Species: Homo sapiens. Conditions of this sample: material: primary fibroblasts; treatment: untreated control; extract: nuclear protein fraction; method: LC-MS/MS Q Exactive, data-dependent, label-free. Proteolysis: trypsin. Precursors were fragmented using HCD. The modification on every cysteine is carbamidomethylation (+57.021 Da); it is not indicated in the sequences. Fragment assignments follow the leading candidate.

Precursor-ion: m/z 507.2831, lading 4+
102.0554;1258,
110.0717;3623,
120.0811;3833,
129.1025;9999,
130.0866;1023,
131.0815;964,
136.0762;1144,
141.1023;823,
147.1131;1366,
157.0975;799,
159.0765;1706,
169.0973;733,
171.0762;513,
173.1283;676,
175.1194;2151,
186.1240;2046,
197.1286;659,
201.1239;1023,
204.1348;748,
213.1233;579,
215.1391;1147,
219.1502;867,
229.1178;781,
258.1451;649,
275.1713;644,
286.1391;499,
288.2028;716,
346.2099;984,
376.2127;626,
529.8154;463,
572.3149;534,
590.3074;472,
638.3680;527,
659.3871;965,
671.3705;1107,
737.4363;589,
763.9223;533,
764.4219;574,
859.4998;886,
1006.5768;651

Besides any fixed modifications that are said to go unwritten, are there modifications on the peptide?
No, none.

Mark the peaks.
129.1025 y1-H2O, 120.0811 imm(F), 110.0717 imm(H), 186.1240 y2-H2O, 159.0765 b2, 147.1131 y1, 102.0554 imm(E), 671.3705 y13^2+, 130.0866 y1-NH3, 201.1239 int(TV), 346.2099 y4, 659.3871 y7, 131.0815 a2, 859.4998 y9, 157.0975 int(GV), 229.1178 int(VE), 204.1348 y2, 173.1283 int(TV-CO), 1006.5768 y10, 258.1451 b3, 275.1713 y3, 764.4219 b8-H2O, 572.3149 y11^2+, 763.9223 y15^2+, 286.1391 int(GVE)

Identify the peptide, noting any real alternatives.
{"TGVELGKPTHFTVNAKAAGK": "99%"}